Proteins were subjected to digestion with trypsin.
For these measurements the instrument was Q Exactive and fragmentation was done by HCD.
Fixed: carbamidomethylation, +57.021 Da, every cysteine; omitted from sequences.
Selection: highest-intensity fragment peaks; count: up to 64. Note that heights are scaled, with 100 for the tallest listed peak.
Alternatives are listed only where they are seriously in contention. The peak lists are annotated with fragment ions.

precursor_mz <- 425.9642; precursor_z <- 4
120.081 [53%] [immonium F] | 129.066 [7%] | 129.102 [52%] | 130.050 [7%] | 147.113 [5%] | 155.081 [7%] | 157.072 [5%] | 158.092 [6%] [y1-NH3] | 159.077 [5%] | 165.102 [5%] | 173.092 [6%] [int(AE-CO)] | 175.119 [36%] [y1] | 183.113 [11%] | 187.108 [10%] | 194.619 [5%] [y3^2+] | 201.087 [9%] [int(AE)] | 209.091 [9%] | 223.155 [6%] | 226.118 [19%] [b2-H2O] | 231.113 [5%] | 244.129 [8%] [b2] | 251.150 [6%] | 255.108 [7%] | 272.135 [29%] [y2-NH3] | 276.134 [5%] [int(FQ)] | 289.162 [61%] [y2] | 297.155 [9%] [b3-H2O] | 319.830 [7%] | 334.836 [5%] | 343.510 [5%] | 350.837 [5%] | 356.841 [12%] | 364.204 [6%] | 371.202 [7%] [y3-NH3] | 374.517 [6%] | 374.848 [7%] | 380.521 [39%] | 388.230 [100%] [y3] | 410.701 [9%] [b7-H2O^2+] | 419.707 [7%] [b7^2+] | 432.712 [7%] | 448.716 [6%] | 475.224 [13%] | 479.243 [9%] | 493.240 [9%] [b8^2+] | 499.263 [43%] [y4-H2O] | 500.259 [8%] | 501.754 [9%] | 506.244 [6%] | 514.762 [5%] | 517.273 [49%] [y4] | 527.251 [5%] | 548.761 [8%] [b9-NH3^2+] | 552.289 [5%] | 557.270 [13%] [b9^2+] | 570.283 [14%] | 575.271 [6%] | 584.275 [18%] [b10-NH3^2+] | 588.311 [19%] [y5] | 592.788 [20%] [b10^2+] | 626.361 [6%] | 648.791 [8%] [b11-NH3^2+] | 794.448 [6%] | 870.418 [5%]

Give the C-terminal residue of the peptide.
Residue: arginine (R).

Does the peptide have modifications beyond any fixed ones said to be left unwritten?
No.

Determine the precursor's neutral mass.
The m/z less the proton mass (1.00728), all multiplied by 4, is 1699.828 Da.

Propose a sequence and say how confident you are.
{"DKAEKHEFQAEVNR": "high, 98%"}

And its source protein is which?
Histidine kinase/HSP90-like ATPase domain-containing protein (NEMVEDRAFT_v1g181671, A7RT97), residues 74 to 87.

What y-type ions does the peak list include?
y1, y2, y3, y4 and y5.

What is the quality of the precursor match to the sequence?
Error -0.1 ppm vs. calculated m/z 425.9642.

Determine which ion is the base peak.
m/z 388.230: y3, the last 3 residues (VNR), charge 1+.